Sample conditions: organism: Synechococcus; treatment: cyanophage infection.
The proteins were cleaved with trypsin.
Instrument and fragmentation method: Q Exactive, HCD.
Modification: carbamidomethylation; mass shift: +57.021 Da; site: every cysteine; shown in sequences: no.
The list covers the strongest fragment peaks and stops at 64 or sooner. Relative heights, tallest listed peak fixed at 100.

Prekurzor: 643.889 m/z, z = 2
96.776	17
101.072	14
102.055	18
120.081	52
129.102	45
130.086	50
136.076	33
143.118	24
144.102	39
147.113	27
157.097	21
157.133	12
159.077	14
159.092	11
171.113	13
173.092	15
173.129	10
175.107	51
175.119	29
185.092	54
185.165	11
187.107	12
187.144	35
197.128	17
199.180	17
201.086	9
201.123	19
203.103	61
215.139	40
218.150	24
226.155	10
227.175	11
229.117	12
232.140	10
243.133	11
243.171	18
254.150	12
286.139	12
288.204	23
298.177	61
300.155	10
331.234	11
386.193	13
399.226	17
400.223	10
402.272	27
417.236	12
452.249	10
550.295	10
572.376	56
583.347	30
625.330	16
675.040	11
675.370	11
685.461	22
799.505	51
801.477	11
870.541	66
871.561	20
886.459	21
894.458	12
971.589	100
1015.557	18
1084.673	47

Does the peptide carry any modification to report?
No, there is none to report.

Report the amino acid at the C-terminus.
K (lysine).

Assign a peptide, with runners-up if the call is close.
TTLTANLGIALAK (firm, 99%)

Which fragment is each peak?
y1-H2O at 129.102, y1-NH3 at 130.086, int(LG-CO) at 143.118, y1 at 147.113, int(LG) at 171.113, int(TA) at 173.092, a2 at 175.107, b2-H2O at 185.092, int(TL-CO) at 187.144, int(TL-H2O) at 197.128, y2-NH3 at 201.123, b2 at 203.103, int(TL) at 215.139, y2 at 218.150, b3-H2O at 298.177, y3 at 331.234, b4-H2O at 399.226, y4 at 402.272, b4 at 417.236, y6 at 572.376, y7 at 685.461, y8 at 799.505, y9 at 870.541, y10 at 971.589, y11 at 1084.673

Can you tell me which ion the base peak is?
Peak m/z 971.589 -> y10: the last 10 residues (TANLGIALAK), charge 1+.

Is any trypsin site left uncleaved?
It has none.

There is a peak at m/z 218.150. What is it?
m/z 218.150 is y2: the last 2 residues (AK), charge 1+.

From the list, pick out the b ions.
b2 and b4.